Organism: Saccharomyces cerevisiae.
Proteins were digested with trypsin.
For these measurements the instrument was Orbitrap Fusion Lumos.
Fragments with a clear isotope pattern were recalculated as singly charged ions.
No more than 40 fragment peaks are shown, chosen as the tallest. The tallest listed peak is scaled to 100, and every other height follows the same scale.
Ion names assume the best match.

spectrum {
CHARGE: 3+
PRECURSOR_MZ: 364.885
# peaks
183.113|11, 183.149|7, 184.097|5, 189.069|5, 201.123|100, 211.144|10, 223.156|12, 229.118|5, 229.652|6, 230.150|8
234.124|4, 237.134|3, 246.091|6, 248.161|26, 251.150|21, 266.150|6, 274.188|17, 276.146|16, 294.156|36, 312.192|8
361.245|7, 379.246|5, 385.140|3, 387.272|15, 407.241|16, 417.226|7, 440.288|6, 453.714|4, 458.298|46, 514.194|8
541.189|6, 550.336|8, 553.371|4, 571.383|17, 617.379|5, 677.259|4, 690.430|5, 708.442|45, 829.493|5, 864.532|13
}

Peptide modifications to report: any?
No modification to report.

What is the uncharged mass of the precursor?
1091.633 Da, i.e. (m/z − 1.00728) × 3.

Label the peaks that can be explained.
  248.161 y(2)+ +TK
  361.245 y(3)+ +L
  458.298 y(4)+ +P
  229.652 y(4)++
  571.383 y(5)+ +L
  708.442 y(6)+ +H
  864.532 y(8)+ +GV
  229.118 b(2)+ +DL
  230.150 y(2)-H2O+
  440.288 y(4)-H2O+
  553.371 y(5)-H2O+
  690.430 y(6)-H2O+
  201.123 a(2)+
  183.149 int. LP-CO
  211.144 int. LP
  223.156 int. HL-CO
  237.134 int. VH
  251.150 int. HL
  294.156 int. GVH
  312.192 int. PLT
  407.241 int. LGVH

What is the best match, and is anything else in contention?
DLGVHLPLTK (confidence 99%)

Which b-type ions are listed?
b2.